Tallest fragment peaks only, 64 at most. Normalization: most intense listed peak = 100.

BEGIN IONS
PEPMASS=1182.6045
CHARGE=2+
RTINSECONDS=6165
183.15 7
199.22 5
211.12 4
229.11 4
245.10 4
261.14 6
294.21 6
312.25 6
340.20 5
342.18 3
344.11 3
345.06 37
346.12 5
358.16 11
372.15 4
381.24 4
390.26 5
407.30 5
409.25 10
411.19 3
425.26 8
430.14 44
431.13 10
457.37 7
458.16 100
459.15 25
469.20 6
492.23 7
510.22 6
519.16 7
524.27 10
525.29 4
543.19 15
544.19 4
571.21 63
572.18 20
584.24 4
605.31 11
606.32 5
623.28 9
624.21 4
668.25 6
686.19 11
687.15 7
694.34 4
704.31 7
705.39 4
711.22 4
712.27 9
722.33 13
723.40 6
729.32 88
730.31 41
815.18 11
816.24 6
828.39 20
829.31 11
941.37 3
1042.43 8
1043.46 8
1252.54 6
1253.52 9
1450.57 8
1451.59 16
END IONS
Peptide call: C[+39.9949]SGGLIDEVPTPITIVPLEENK (prob. 70%); else none of these (prob. 30%)
Neutral mass: 2363.194 Da
Annotation:
261.14: y2
390.26: y3
519.16: y4
729.32: y6
828.39: y7
941.37: y8
1042.43: y9
1252.54: y11
345.06: b4
458.16: b5
571.21: b6
686.19: b7
815.18: b8
372.15: y3-H2O
711.22: y6-H2O
712.27: y6-NH3
668.25: b7-H2O
430.14: a5
543.19: a6
459.15: b5 13C
572.18: b6 13C
730.31: y6 13C
816.24: b8 13C
829.31: y7 13C

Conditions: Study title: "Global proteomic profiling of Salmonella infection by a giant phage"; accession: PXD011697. The analysed material came from Salmonella phage SPN3US. Conditions of this sample: material: cells; medium: M9CA medium with glucose. Peptides were produced with trypsin as the protease. Instrument: Orbitrap Fusion Lumos. Expect fragment mass errors of up to 0.5 m/z.